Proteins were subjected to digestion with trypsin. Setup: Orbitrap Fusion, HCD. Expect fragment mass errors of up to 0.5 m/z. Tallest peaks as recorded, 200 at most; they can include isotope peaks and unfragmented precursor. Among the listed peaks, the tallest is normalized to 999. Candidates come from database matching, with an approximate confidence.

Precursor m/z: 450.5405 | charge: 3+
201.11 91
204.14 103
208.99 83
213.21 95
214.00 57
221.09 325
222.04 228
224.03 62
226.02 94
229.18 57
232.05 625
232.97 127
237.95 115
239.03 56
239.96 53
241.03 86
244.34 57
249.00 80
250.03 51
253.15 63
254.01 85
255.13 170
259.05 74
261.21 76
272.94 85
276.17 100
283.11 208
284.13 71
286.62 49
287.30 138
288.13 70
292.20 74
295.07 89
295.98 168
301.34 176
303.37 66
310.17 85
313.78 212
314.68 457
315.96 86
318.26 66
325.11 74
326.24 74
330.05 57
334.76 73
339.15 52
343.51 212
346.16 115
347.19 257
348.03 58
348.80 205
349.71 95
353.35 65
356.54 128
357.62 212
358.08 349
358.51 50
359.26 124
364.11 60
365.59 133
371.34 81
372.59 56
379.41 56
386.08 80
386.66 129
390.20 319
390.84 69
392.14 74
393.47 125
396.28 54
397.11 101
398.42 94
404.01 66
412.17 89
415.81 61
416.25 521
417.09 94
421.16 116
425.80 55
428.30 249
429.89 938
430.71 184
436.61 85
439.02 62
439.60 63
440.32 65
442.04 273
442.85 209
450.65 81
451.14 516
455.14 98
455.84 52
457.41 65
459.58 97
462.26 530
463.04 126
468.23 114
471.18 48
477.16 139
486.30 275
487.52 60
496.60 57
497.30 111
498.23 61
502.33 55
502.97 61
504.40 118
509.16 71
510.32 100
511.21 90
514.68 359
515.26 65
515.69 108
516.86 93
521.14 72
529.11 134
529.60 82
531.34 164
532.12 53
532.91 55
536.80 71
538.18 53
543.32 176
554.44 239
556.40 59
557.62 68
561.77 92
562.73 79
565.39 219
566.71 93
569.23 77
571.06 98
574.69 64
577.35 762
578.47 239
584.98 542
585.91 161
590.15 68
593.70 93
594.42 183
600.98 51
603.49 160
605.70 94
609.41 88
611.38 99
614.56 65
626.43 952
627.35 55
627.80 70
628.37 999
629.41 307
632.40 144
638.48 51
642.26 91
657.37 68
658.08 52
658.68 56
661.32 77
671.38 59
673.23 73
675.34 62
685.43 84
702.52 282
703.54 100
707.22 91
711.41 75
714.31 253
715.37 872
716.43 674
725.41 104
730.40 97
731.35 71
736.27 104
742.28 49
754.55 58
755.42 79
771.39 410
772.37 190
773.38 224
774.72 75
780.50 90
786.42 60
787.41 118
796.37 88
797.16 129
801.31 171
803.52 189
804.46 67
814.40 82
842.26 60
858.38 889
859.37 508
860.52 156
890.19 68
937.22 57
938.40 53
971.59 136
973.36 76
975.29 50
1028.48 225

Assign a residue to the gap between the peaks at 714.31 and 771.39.
The spacing comes out at 57.08. That corresponds to glycine (G), residue mass 57.02.

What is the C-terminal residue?
R = arginine.

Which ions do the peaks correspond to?
- 221.09: b2
- 232.05: y2
- 358.08: y6(2+)
- 429.89: y8(2+)
- 462.26: y4
- 486.30: y9(2+) or b10-H2O(2+)
- 514.68: y10(2+)
- 565.39: y11(2+)
- 577.35: y5
- 578.47: y5 M+1
- 714.31: y6
- 771.39: y7
- 772.37: y7 M+1
- 773.38: b8
- 858.38: y8
- 859.37: y8 M+1
- 1028.48: y10

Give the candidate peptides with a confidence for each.
YGTGLSGHDTEGR 99%

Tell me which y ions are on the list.
y2, y4, y5, y6, y7, y8, y10 and y11.